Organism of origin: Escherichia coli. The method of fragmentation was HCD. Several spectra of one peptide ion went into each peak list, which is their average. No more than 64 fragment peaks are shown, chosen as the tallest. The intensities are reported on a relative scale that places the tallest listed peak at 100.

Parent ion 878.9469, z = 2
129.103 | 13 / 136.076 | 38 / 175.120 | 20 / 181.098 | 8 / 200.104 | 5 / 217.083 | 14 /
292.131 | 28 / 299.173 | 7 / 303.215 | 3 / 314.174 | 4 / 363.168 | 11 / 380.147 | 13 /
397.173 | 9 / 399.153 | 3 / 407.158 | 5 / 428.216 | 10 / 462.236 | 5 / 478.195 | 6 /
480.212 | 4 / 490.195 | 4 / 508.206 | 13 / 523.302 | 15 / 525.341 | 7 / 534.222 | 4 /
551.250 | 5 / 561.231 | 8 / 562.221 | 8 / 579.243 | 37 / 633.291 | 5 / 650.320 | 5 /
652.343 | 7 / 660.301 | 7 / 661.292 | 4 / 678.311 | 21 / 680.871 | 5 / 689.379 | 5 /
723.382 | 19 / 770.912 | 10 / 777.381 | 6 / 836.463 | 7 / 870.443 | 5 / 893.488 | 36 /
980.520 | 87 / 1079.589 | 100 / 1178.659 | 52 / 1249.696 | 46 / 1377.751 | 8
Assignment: TDYQAVVSGIAEGYKR [almost certain, 99%]
Molecular formula: C77H121N21O26
Calculated monoisotopic mass: 1755.8792 Da
Backbone bonds with an ion: 13 of 15
Protein's organism: Escherichia coli
Order not shown by the fragments: T1-D2, G13-Y14
Marked peaks:
129.103 | 13 = none / 136.076 | 38 = Imm-Y / 175.120 | 20 = y1+ / 181.098 | 8 = none / 200.104 | 5 = int. QA / 217.083 | 14 = b2+ /
292.131 | 28 = int. YQ / 299.173 | 7 = int. QAV / 303.215 | 3 = y2+ / 314.174 | 4 = int. IAE / 363.168 | 11 = int. YQA / 380.147 | 13 = b3+ /
397.173 | 9 = none / 399.153 | 3 = none / 407.158 | 5 = int. DYQ / 428.216 | 10 = none / 462.236 | 5 = int. YQAV / 478.195 | 6 = int. DYQA /
480.212 | 4 = a4+ / 490.195 | 4 = b4-H2O+ / 508.206 | 13 = b4+ / 523.302 | 15 = y4+ / 525.341 | 7 = none / 534.222 | 4 = none /
551.250 | 5 = a5+ / 561.231 | 8 = b5-H2O+ / 562.221 | 8 = b5-NH3+ / 579.243 | 37 = b5+ / 633.291 | 5 = none / 650.320 | 5 = a6+ /
652.343 | 7 = y5+ / 660.301 | 7 = b6-H2O+ / 661.292 | 4 = b6-NH3+ / 678.311 | 21 = b6+ / 680.871 | 5 = y13-NH3++ / 689.379 | 5 = y13++ /
723.382 | 19 = y6+ / 770.912 | 10 = y14++ / 777.381 | 6 = b7+ / 836.463 | 7 = y7+ / 870.443 | 5 = precursor-NH3++ / 893.488 | 36 = y8+ /
980.520 | 87 = y9+ / 1079.589 | 100 = y10+ / 1178.659 | 52 = y11+ / 1249.696 | 46 = y12+ / 1377.751 | 8 = y13+